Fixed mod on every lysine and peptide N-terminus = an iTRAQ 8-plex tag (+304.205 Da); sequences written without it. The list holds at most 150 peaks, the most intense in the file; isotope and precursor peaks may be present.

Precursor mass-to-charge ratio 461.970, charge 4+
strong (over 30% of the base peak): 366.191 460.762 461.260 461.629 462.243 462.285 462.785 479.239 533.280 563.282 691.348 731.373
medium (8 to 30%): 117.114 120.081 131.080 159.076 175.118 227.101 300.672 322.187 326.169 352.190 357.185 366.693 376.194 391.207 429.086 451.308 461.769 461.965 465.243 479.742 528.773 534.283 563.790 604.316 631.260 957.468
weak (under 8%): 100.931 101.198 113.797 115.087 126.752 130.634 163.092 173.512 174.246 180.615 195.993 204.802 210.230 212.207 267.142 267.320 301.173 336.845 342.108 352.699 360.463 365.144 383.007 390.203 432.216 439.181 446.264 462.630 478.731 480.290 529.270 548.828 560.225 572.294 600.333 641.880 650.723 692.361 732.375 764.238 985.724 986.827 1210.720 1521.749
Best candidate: HGTMPEVSAAAS[+79.9663]FR - confident
Chemical formula: C69[13C]7H122N22[15N]O26PS | Cleavages seen: 9 of 13 | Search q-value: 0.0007 | Neutral mass: 1843.851 Da | Order not fixed by the main ion series: H1-T3, P5-E6, A11-S12
Ion assignments:
- 479.239: b6(2+)
- 366.191: b4(2+)
- 533.280: y5-H3PO4
- 563.282: b8-H2O(2+)
- 731.373: b4
- 691.348: y7-H3PO4
- 479.742: b6(2+) isotope
- 604.316: y6-H3PO4
- 227.101: int(PE)
- 631.260: y5
- 175.118: y1
- 300.672: b3(2+)
- 322.187: y2
- 366.693: b4(2+) isotope
- 131.080: int(GT-CO)
- 957.468: b6
- 159.076: int(GT)
- 528.773: b7(2+)
- 117.114: reporter
- 391.207: y3-H3PO4
- 357.185: b4-H2O(2+)
- 534.283: y5-H3PO4 isotope
- 326.169: int(PEV)
- 600.333: b3
- 560.225: y4
- 572.294: b8(2+)
- 732.375: b4 isotope
- 529.270: b7(2+) isotope
- 267.142: y5-H3PO4(2+)
- 301.173: b3(2+) isotope

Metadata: The sample originates from Phaeodactylum tricornutum. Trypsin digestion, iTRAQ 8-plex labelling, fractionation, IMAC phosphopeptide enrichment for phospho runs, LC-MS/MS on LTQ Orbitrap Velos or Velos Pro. Conditions of this sample: material: cells. Proteins were digested with trypsin. For these measurements the instrument was LTQ Orbitrap Velos.